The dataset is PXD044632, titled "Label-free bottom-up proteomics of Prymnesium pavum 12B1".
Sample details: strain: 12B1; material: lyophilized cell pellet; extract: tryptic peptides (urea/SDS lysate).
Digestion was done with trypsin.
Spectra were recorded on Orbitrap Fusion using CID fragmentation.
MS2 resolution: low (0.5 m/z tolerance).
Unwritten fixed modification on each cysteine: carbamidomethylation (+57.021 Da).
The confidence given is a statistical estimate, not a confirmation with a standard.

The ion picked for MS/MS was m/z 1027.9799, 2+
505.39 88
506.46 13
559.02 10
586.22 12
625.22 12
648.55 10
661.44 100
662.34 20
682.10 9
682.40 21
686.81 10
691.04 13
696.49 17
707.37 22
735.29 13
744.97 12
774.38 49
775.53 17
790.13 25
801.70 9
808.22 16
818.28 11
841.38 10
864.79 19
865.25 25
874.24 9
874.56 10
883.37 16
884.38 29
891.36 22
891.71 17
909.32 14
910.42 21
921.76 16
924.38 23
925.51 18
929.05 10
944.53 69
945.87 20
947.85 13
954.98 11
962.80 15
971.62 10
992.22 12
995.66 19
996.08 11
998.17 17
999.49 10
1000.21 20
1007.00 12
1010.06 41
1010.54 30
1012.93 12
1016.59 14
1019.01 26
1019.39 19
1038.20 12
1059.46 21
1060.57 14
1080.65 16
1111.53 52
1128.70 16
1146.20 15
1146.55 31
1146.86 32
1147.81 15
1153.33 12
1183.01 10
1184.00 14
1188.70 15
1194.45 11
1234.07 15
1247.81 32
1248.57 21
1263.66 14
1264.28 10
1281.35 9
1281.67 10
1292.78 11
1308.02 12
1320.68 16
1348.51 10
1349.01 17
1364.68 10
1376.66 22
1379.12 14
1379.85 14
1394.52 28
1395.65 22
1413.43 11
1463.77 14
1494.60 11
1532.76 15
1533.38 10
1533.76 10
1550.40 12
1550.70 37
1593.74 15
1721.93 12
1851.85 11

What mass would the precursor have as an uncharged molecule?
First m/z − 1.00728, then × 2: 2053.945 Da.

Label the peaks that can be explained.
y5 = 505.39; y7 +GV = 661.44; y8 +L = 774.38; y10 +GL = 944.53; y11 +D = 1059.46; y12 +S = 1146.86; y13 +T = 1247.81; y15 +DT = 1463.77; y17 +EE = 1721.93; b6 = 707.37; b7 +T = 808.22; b8 +T = 909.32; b10 +SD = 1111.53; b12 +GL = 1281.67; b13 +L = 1394.52; b15 +GV = 1550.70; b18 +GML = 1851.85; y12-H2O = 1128.70; b8-H2O = 891.36; b13-H2O = 1376.66; b15-H2O = 1532.76; parent-H2O++ = 1019.01; y5 isotope = 506.46; y7 isotope = 662.34; y8 isotope = 775.53; y11 isotope = 1060.57; y12 isotope = 1147.81; b13 isotope = 1395.65

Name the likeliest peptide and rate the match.
FGEEEDTTSDGLLGVGMLGK
Match probability: 0.99
Competing matches: -

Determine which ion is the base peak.
Ion y7 is the peak at m/z 661.44: the last 7 residues (GVGMLGK), charge 1+.

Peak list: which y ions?
y5, y7, y8, y10, y11, y12, y13, y15 and y17.

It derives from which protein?
Nop domain-containing protein (AB1Y20_019106, A0AB34JTI6), residues 372 to 391.